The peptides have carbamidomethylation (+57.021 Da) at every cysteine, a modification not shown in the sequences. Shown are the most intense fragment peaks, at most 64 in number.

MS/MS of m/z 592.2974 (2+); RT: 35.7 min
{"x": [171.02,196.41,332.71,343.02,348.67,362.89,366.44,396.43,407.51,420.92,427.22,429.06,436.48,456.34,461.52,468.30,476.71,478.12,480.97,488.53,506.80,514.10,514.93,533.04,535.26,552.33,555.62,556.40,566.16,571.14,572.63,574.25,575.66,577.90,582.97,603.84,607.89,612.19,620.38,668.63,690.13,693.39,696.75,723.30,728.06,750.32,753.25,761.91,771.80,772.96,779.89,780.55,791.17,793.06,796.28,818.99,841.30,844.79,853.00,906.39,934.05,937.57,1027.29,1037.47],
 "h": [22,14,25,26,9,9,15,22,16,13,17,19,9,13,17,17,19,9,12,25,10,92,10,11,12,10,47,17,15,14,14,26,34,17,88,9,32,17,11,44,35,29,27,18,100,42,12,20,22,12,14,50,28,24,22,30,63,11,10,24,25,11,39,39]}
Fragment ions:
728.06,y(6)
841.30,y(7) +I
1027.29,y(8) +W
514.10,y(8)++
343.02,b(3) +GVW
690.13,b(6) +IYA
791.17,b(7) +T
906.39,b(8) +D
1037.47,b(9) +M
582.97,p-H2O++
Candidate: GVWIYATDMK
ID confidence: confident, 99%
Also possible: -
Formula: C55H82N12O15S
Mass error: +5.0 ppm
Intensity explained: 34%
Cleavages seen: 7 of 9
From protein: 23S rRNA (Guanosine2251-2'-O)-methyltransferase (C8U37_11167, A0A2T5IJJ1)
Position in protein: 207-216
Protein's organism: Trichococcus patagoniensis
Observed mass: 1182.580 Da

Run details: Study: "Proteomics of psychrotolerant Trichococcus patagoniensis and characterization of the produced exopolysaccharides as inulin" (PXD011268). Taxonomy: Trichococcus patagoniensis. Sample conditions: strain: DSM 18806T; material: cells; treatment: growth at 30 °C; extract: French press lysate, in-gel tryptic digest; fraction: gel slice c. The proteins underwent trypsin digestion. Note that the data were acquired on LTQ Orbitrap with CID fragmentation. Fragment tolerance: 0.5 m/z.